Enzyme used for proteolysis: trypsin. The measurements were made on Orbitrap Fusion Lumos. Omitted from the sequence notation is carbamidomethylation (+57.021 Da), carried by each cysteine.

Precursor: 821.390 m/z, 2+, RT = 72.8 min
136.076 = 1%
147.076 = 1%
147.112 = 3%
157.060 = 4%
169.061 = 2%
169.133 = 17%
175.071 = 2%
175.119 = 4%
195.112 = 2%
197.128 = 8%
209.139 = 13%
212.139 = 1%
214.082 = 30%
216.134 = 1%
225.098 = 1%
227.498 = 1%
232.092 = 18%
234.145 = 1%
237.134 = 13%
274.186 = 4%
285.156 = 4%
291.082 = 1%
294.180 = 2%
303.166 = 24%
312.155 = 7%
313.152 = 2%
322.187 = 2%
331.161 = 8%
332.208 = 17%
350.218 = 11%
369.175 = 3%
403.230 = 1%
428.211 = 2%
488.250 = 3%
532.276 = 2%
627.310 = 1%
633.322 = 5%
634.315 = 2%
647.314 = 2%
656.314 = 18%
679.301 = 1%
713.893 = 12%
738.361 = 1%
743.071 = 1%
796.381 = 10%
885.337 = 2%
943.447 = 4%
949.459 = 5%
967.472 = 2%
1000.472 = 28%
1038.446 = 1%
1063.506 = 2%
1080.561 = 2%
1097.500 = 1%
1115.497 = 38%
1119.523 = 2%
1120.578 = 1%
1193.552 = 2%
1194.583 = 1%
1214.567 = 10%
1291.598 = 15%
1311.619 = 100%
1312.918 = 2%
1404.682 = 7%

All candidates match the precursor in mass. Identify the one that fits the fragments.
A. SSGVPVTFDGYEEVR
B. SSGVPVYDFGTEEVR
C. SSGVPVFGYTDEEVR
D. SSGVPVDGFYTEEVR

Best fit: D
Match counts for b and y ions: 12 for A, 13 for B, 12 for C and 16 for D.

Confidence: 99%
Annotation: 1311.619 y11 | 1115.497 y9 | 214.082 b3-H2O | 1000.472 y8 | 303.166 a4 | 232.092 b3 | 656.314 y11 2+ | 169.133 internal VP-CO | 796.381 y6 | 1214.567 y10 | 331.161 b4 | 197.128 internal VP | 312.155 internal PVD | 633.322 y5 | 274.186 y2 | 157.060 b2-H2O | 943.447 y7 | 175.119 y1 | 369.175 internal PVDG | 175.071 b2 | 532.276 y4 | 428.211 b5 | 313.152 b4-H2O | 647.314 y11-H2O 2+ | 147.076 a2 | 403.230 y3 | 136.076 Y immonium